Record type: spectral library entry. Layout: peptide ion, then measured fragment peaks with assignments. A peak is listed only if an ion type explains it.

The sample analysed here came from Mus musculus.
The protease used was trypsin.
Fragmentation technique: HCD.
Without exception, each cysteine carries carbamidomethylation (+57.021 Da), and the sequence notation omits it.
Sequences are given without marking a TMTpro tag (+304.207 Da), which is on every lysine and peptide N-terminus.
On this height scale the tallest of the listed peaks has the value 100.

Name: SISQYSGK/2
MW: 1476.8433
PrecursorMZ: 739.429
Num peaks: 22
305.214 24 intact tag
392.247 75 b1
451.320 24 y1
477.336 16 a2
487.322 12 b2-H2O
505.332 53 b2
508.342 48 y2
592.363 46 b3
595.374 82 y3
692.426 14 a4
702.412 13 b4-H2O
720.422 70 b4
730.425 33 p-H2O++
758.438 82 y4
855.492 21 a5
869.471 10 y5-NH3
883.485 74 b5
886.496 30 y5
970.517 44 b6
973.529 100 y6
1027.540 20 b7
1086.612 45 y7
Certainty: 99%

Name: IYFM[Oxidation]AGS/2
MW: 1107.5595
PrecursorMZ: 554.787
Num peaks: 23
120.081 42 imm(F)
136.076 4 imm(Y)
145.061 21 y2-H2O
163.071 6 y2
191.085 4 internal M[Oxidation]A-CO
216.098 20 y3-H2O
219.080 6 internal M[Oxidation]A
234.108 3 y3
276.101 2 internal M[Oxidation]AG
295.111 3 internal FM[Oxidation]
305.214 3 intact tag
390.304 5 a1
418.299 22 b1
458.174 2 internal YFM[Oxidation]
522.788 4 p-CH4SO++
545.782 1 p-H2O++
581.362 58 b2
700.435 9 a3
728.430 100 b3
811.468 9 b4-CH4SO
875.466 24 b4
882.503 3 b5-CH4SO
946.503 6 b5
Certainty: 98%

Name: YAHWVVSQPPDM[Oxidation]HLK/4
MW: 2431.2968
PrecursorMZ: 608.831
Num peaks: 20
136.076 36 imm(Y)
159.092 94 imm(W)
310.140 15 internal PPD
338.690 55 b3++
431.730 69 b4++
451.320 67 y1
468.278 12 b1
481.265 46 b5++
530.798 24 b6++
539.315 50 b2
547.320 59 y7-CH4SO++
564.404 28 y2
579.319 100 y7++
629.339 18 b8-H2O++
648.379 14 a3
676.373 79 b3
704.399 14 y10-CH4SO++
736.398 21 y10++
945.515 40 y5-H2O
1060.580 11 b6
Certainty: 95%

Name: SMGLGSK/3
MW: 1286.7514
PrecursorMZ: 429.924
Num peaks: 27
143.118 5 internal GL-CO
145.061 5 internal GS
171.113 2 internal GL
260.675 3 y2-H2O++
269.680 6 y2++
289.185 18 y3-H2O++
305.214 7 intact tag
345.727 1 y4-H2O++
364.252 2 a1
374.236 4 y5-H2O++
392.247 19 b1
451.320 33 y1
495.292 3 a2
505.278 2 b2-H2O
520.342 2 y2-H2O
523.287 14 b2
538.352 14 y2
552.314 4 a3
562.298 3 b3-H2O
577.363 25 y3-H2O
580.308 100 b3
595.374 30 y3
665.398 9 a4
690.447 1 y4-H2O
693.393 12 b4
747.469 2 y5-H2O
750.415 6 b5
Certainty: 99%